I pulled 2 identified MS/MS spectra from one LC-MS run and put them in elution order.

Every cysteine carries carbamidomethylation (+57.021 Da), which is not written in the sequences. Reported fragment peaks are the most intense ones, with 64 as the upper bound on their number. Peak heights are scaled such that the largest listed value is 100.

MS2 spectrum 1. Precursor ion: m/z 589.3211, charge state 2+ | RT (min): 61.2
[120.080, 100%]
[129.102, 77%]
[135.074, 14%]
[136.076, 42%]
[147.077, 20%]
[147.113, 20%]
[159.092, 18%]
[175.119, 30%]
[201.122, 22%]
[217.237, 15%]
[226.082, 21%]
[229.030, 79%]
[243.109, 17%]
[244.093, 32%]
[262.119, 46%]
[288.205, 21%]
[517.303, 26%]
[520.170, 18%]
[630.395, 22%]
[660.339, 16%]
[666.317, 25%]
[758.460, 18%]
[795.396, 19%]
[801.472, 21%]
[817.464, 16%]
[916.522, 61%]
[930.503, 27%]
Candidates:
* FNASQLITQR (probable)
Observed mass: 1176.628 Da
Order taken from the database: F1-N2, A3-S4, L6-Q9
Assigned peaks: 120.08 immonium F | 175.12 y1 | 262.12 b2 | 630.40 y5 | 758.46 y6 | 916.52 y8

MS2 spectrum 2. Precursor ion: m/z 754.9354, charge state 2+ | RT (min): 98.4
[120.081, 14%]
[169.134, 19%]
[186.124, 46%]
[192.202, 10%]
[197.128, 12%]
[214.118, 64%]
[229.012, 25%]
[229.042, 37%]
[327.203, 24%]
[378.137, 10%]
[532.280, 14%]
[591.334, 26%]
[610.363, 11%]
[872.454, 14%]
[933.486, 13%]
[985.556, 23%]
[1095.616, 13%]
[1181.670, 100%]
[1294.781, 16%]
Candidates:
* NVLPVLNNLLENR via the M+1 peak (probable)
Observed mass: 1507.856 Da (M+1 peak)
Order taken from the database: N1-V2, P4-V5, N7-R13
Assigned peaks: 169.13 internal PV-CO | 186.12 a2 | 197.13 internal PV | 214.12 b2 | 327.20 b3 | 591.33 y10(2+) | 872.45 y7 | 985.56 y8 | 1181.67 y10

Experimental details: The sample material stems from Homo sapiens. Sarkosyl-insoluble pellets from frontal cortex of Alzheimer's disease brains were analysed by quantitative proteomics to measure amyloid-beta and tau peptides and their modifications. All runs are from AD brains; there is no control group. Recorded for this sample: material: frontal cortex; clinical group: Alzheimer's disease. The protease used was trypsin. Precursors were fragmented using HCD; instrument: Orbitrap Eclipse.